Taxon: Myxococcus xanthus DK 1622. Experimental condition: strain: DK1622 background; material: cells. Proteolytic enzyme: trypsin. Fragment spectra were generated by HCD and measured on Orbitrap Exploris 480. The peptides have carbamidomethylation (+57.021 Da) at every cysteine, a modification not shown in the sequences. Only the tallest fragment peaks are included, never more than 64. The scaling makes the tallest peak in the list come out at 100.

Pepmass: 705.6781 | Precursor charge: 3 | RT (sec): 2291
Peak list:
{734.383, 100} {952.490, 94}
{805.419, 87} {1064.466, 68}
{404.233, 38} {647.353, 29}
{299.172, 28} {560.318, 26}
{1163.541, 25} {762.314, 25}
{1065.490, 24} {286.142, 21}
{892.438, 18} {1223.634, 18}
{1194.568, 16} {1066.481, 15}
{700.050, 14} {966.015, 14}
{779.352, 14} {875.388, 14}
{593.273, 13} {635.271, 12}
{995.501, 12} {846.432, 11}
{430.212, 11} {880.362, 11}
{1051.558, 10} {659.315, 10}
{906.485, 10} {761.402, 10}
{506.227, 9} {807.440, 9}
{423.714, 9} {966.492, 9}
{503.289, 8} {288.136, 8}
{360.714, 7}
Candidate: IANMYGEIGDVFASSGVWAK (confidence 0.99)
Mods: none
Formula: C96H143N23O29S
Calculated mass: 2114.0143 Da
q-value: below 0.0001
From protein: Tetratricopeptide repeat protein (MXAN_2000, Q1DAT8)
Location: 118-137
Neutral mass: 2114.012 Da
Fragment ions: y7+ at 734.383 | y9+ at 952.490 | y8+ at 805.419 | b10+ at 1064.466 | y3+ at 404.233 | y6+ at 647.353 | b3+ at 299.172 | y5+ at 560.318 | b11+ at 1163.541 | b7-NH3+ at 762.314 | int(IGD) at 286.142 | b7+ at 779.352 | b8-NH3+ at 875.388 | b5+ at 593.273 | b4+ at 430.212 | y10+ at 1051.558